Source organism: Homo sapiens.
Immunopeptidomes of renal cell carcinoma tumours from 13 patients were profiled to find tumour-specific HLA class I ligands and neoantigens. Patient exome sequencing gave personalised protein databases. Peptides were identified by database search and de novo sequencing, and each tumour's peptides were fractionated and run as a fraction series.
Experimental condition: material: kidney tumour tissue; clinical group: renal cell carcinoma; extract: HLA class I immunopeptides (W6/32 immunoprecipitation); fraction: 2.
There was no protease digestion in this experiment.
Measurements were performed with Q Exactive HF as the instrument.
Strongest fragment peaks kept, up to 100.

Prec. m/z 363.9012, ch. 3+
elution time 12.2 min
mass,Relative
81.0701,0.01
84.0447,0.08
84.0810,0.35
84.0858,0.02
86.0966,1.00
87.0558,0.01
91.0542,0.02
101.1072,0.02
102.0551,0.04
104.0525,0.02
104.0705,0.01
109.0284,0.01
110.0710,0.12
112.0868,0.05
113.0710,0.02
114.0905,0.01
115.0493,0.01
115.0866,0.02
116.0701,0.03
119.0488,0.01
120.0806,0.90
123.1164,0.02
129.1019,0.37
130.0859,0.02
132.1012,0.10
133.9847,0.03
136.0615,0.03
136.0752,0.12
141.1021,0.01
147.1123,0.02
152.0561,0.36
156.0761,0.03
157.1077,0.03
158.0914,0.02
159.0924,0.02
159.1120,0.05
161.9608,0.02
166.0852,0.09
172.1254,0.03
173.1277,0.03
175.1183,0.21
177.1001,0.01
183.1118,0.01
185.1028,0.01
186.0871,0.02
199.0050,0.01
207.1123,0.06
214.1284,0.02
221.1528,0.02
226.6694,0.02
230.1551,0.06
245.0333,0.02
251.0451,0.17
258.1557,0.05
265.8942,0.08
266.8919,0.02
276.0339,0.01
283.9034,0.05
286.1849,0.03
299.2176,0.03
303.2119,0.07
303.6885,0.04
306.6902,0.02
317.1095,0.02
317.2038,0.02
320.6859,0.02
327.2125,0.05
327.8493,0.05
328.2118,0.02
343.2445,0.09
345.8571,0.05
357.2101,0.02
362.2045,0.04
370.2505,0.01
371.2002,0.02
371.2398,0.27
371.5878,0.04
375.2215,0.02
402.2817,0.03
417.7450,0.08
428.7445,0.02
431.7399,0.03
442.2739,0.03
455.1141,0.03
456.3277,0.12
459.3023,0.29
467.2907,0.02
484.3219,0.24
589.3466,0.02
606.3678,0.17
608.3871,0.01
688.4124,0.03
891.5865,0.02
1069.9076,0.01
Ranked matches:
1. RTILFGVKR (0.95)
PTMs: none
Mass error: -0.1 ppm
Cleavages seen: 8 of 8
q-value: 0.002
Protein match: Endoplasmic reticulum transmembrane helix translocase (ATP13A1, Q9HD20)
Precursor neutral mass: 1088.682 Da
Residues whose order the peaks leave open: none
Peaks accounted for:
- imm K-NH3, 84.0810
- imm L/I, 86.0966
- imm K, 101.1072
- imm R-NH3, 112.0868
- imm F, 120.0806
- y1-H2O, 157.1077
- y1-NH3, 158.0914
- y1, 175.1183
- y4²⁺, 230.1551
- b2, 258.1557
- y2-NH3, 286.1849
- y2, 303.2119
- y5²⁺, 303.6885
- a3, 343.2445
- b3, 371.2398
- y3, 402.2817
- y4-NH3, 442.2739
- a4, 456.3277
- y4, 459.3023
- y8²⁺, 467.2907
- b4, 484.3219
- y5-NH3, 589.3466
- y5, 606.3678
- b6, 688.4124